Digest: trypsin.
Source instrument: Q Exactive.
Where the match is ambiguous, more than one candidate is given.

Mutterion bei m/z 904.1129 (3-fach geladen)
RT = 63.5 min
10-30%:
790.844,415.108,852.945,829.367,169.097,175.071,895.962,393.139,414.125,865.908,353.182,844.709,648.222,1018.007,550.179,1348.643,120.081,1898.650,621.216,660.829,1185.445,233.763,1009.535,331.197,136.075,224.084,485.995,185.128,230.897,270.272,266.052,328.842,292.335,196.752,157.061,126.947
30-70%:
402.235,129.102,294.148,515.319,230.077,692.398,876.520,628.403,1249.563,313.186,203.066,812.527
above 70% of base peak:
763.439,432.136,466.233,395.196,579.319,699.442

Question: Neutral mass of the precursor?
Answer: 2709.317 Da, obtained as 3 × (m/z − 1.00728).

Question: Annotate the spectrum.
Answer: [(129.102, "y1-H2O"), (136.075, "imm Y"), (175.071, "a2"), (185.128, "int. LA"), (203.066, "b2"), (230.077, "int. DN"), (294.148, "y2"), (313.186, "int. AQL"), (331.197, "y3-CH4SO"), (393.139, "int. NDY"), (395.196, "y3"), (402.235, "y4-CH4SO"), (414.125, "b4-H2O"), (415.108, "b4-NH3"), (432.136, "b4"), (466.233, "y4"), (515.319, "y5-CH4SO"), (579.319, "y5"), (628.403, "y6-CH4SO"), (648.222, "b6-H2O"), (692.398, "y6"), (699.442, "y7-CH4SO"), (763.439, "y7"), (812.527, "y8-CH4SO"), (852.945, "y15^2"), (876.520, "y8"), (1249.563, "b11"), (1348.643, "b12")]

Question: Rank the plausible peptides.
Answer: SDNDYAQLVKDVNDEQLALIATM[Oxidation]K
Certainty: 0.99

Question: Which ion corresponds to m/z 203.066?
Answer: m/z 203.066, ion b2, the first 2 residues (SD), charge 1+.

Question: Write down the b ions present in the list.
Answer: b2, b4, b11 and b12.